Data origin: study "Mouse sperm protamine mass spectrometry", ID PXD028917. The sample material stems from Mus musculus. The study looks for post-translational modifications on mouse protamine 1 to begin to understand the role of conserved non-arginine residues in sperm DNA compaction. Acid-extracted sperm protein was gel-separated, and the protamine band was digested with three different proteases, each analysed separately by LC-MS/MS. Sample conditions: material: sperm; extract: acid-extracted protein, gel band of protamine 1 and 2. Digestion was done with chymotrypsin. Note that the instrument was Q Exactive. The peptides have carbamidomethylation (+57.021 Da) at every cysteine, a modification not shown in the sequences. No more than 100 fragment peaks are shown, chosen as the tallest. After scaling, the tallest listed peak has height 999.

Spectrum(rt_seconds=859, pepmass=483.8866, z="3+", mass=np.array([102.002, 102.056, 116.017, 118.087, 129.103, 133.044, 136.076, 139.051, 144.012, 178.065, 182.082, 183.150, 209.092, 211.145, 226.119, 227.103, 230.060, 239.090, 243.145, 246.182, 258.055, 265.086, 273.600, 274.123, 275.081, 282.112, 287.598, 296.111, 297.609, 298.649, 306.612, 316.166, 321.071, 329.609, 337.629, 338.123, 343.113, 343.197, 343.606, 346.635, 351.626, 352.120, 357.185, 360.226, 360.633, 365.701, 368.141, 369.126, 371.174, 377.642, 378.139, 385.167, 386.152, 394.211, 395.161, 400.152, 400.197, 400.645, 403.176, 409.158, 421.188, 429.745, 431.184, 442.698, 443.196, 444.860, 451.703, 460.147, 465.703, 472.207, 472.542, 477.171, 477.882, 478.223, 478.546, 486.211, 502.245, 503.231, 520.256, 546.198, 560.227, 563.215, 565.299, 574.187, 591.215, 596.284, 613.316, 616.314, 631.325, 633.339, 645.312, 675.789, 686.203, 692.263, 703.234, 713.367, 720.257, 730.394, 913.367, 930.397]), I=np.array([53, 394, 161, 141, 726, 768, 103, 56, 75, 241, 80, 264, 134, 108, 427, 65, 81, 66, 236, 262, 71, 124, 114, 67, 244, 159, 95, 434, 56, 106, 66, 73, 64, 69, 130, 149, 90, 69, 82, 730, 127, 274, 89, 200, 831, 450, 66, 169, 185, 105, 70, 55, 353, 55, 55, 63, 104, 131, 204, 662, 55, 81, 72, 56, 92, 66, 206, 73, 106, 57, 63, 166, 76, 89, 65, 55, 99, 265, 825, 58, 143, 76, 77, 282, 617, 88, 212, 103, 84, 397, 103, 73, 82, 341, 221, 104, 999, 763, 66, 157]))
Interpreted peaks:
102.056: immonium E
118.087: y(1)+
133.044: a(1)+
183.150: PL-CO internal
209.092: EP-H2O internal
211.145: PL internal
227.103: EP internal
239.090: b(3)++
243.145: NK internal
246.182: y(2)+
274.123: LC internal
275.081: CN internal
287.598: b(4)-NH3++
296.111: b(4)++
321.071: b(2)+
343.197: y(3)-NH3+
351.626: b(5)-H2O++
352.120: b(5)-NH3++
357.185: y(6)-NH3++
360.226: y(3)+
360.633: b(5)++
365.701: y(6)++
371.174: PLC internal
400.152: b(6)-H2O++
400.197: RNE internal
400.645: b(6)-NH3++
403.176: CNK internal
409.158: b(6)++
431.184: CRN internal
460.147: b(3)-NH3+
465.703: b(7)++
477.171: b(3)+
477.882: parent-H2O+++
502.245: y(4)-H2O+
503.231: y(4)-NH3+
520.256: y(4)+
560.227: CRNE internal
565.299: y(9)++
574.187: b(4)-NH3+
591.215: b(4)+
613.316: PLCNK internal
616.314: y(5)-NH3+
633.339: y(5)+
645.312: y(10)++
692.263: a(5)+
703.234: b(5)-NH3+
713.367: y(6)-NH3+
720.257: b(5)+
730.394: y(6)+
913.367: b(7)-NH3+
930.397: b(7)+
Suggested sequence: CCRNEPLCNKV
Certainty: near certain, 99%
PTMs: only the fixed ones
Calculated mass: 1448.6323 Da
Precursor error: +3.9 ppm
Explained intensity: 67%
Cleavages seen: 10 of 10
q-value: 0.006
Precursor neutral mass: 1448.638 Da
Specificity: one end was not made by the enzyme
Order taken from the database: none